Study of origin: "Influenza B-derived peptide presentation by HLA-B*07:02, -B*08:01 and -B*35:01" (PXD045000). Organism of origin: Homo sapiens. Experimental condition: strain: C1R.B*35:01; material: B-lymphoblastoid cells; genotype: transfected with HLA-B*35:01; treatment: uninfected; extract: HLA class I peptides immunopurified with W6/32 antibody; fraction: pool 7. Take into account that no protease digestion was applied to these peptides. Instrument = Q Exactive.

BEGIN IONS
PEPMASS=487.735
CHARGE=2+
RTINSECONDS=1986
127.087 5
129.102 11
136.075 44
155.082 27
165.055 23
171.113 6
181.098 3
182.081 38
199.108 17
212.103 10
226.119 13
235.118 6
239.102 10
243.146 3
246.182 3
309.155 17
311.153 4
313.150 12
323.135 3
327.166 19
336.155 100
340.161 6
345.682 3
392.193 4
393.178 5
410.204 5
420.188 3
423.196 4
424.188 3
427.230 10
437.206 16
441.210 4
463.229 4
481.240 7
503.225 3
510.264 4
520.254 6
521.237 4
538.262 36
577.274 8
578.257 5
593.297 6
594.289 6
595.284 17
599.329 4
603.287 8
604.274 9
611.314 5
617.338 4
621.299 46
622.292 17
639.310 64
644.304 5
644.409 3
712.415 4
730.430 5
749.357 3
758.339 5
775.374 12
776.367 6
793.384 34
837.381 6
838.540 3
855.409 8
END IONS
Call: TPNPQTPGY
ID confidence: 98%
Matched intensity: 74% | Bonds covered: 7 of 8 | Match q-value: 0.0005 | Protein: Transcription elongation factor SPT5 (SUPT5H, O00267) | Position in protein: 854-862 | Organism: Homo sapiens | Order not fixed by the main ion series: T1-P2
Interpreted peaks:
y1: 182.081
y2: 239.102
y3: 336.155
y4: 437.206
b2: 199.108
b3: 313.150
b4: 410.204
b5: 538.262
b6: 639.310
b8: 793.384
y6-18: 644.304
b2-18: 181.098
b4-18: 392.193
b4-17: 393.178
b5-18: 520.254
b5-17: 521.237
b6-18: 621.299
b8-18: 775.374
a2: 171.113
a5: 510.264
a6: 611.314
int PG-28: 127.087
int PG: 155.082
int PN: 212.103
int PQ: 226.119
int PNP: 309.155
int PQT: 327.166
int NPQ: 340.161
int NPQT: 441.210
int PQTPG: 481.240
immonium Y: 136.075